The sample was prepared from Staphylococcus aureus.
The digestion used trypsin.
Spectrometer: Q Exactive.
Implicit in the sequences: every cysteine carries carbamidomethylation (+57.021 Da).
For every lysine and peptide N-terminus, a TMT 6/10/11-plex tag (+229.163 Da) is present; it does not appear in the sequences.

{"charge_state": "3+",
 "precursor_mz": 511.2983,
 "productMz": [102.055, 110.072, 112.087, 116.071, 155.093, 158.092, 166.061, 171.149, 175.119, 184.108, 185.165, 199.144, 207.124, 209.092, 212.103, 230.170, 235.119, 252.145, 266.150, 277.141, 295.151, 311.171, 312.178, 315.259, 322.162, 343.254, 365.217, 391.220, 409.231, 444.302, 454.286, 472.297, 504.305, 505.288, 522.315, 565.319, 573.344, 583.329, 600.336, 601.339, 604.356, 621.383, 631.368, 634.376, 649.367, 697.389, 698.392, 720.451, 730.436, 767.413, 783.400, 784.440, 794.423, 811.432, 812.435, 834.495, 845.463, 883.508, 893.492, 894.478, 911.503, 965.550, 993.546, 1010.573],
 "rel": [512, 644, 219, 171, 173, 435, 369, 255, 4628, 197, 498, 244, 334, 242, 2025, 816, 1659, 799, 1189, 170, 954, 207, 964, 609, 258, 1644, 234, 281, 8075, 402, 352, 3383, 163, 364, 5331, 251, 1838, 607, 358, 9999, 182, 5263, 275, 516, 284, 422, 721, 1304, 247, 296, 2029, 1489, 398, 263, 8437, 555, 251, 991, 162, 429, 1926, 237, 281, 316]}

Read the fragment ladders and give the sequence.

The precursor ion at m/z 511.2983 carries charge 3+, so its neutral mass is 1530.873 Da.

For the y series, read from the C-terminus and start from water plus a proton (19.018):
y1 175.119: +156.101 = R
y2 312.178: +137.059 = H
y3 409.231: +97.053 = P
y4 522.315: +113.084 = L/I
y5 621.383: +99.068 = V
y6 720.451: +99.068 = V
y7 834.495: +114.044 = N
Taking the last y ion from MH+ leaves 697.39 = residues not identified by this step

b ladder, starting at 1.007 for a proton, read from the N-terminus:
b1 343.254: +342.247 = L/I with the terminal +229.16
b2 472.297: +129.043 = E
b3 601.339: +129.042 = E
b4 698.392: +97.053 = P
b5 812.435: +114.043 = N
b6 911.503: +99.068 = V
b7 1010.573: +99.070 = V

Matched to IEEPNVVLPHR, 1530.872 Da calc. Caveat: nothing in these steps tells L from I.

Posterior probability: 99%
Fragment assignments: {"102.055": "E immonium", "110.072": "H immonium", "112.087": "R-NH3 immonium", "158.092": "y1-NH3", "171.149": "internal VV-CO", "175.119": "y1", "184.108": "internal PN-CO", "199.144": "internal VV", "207.124": "internal PH-CO", "212.103": "internal PN", "230.170": "whole tag", "235.119": "internal PH", "295.151": "y2-NH3", "311.171": "internal PNV", "312.178": "y2", "315.259": "a1", "343.254": "b1", "391.220": "y3-H2O", "409.231": "y3", "444.302": "a2", "454.286": "b2-H2O", "472.297": "b2", "504.305": "y4-H2O", "522.315": "y4", "573.344": "a3", "583.329": "b3-H2O", "601.339": "b3", "604.356": "y5-NH3", "621.383": "y5", "698.392": "b4", "720.451": "y6", "784.440": "a5", "794.423": "b5-H2O", "812.435": "b5", "834.495": "y7", "883.508": "a6", "893.492": "b6-H2O", "894.478": "b6-NH3", "911.503": "b6", "993.546": "b7-NH3", "1010.573": "b7"}